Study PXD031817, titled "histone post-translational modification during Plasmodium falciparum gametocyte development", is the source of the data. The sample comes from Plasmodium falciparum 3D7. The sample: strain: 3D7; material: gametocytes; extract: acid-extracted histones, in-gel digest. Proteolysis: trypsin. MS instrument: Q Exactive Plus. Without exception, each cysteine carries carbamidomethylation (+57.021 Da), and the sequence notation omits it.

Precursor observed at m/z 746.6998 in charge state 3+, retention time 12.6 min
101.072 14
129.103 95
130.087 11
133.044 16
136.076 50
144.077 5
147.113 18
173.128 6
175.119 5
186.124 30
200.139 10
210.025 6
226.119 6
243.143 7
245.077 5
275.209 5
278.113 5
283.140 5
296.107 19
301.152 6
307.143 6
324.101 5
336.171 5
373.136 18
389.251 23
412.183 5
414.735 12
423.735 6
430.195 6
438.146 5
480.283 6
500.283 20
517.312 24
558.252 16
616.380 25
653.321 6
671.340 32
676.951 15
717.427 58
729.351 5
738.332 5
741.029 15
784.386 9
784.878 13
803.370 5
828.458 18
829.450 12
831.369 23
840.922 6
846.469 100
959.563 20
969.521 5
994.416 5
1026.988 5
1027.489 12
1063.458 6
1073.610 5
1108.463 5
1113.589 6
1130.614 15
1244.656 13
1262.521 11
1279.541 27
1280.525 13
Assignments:
101.072  Imm-Q
129.103  y1-H2O
130.087  y1-NH3
133.044  Imm-C(cam)
136.076  Imm-Y
147.113  y1
186.124  b2
243.143  internal NK
245.077  internal DE
275.209  y2
278.113  internal YN
283.140  b3-H2O
296.107  internal CY-CO
301.152  b3
324.101  internal CY
336.171  b6^2+
373.136  internal DEQ
389.251  y3
412.183  b4-H2O
414.735  y7-H2O^2+
423.735  y7^2+
430.195  b4
438.146  internal CYN
480.283  y8^2+
500.283  y4-NH3
517.312  y4
558.252  b5
616.380  y5
653.321  b6-H2O
671.340  b6
717.427  y6
741.029  p-NH3^3+
784.386  y13^2+
803.370  a7
828.458  y7-H2O
829.450  y7-NH3
831.369  b7
840.922  y14^2+
846.469  y7
959.563  y8
994.416  b8
1026.988  y17^2+
1027.489  y17^2+ isotope
1073.610  y9
1108.463  b9
1113.589  y10-NH3
1130.614  y10
1244.656  y11
1262.521  b11-NH3
1279.541  b11
First choice: GKDEQICYNGNIETVQNKK 99%
Bonds covered: 17 of 18; Source protein: Eukaryotic translation initiation factor 3 subunit K (PF3D7_0310600.1, Q9NFE6); Location: 197-215